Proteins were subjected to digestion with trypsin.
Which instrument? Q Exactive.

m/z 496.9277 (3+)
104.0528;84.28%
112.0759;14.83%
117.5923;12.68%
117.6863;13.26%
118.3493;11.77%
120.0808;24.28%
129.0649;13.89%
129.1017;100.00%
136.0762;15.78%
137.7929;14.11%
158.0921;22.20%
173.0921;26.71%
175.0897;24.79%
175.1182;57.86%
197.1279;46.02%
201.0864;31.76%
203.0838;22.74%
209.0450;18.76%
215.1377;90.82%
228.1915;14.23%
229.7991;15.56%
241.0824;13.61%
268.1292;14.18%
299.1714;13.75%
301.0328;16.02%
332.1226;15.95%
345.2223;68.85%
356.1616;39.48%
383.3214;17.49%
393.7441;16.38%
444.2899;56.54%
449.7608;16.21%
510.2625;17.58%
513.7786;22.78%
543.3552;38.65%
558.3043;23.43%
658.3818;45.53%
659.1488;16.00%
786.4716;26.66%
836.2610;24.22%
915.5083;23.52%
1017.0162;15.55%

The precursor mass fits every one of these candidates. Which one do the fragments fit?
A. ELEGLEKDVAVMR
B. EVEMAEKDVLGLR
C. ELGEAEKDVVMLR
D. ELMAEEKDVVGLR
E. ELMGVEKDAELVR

D, peptide ELMAEEKDVVGLR. b and y ion matches: 1 for A, 2 for B, 1 for C, 9 for D and 2 for E.

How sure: 99%
Peak labels: Imm-M = 104.0528, y1-NH3 = 158.0921, int. AE-CO = 173.0921, int. MA-CO = 175.0897, y1 = 175.1182, int. AE = 201.0864, int. MA = 203.0838, a2 = 215.1377, int. MAE = 332.1226, y3 = 345.2223, b3-H2O = 356.1616, y7++ = 393.7441, y4 = 444.2899, y9-H2O++ = 513.7786, y5 = 543.3552, y10++ = 558.3043, y6 = 658.3818, y7 = 786.4716, y8 = 915.5083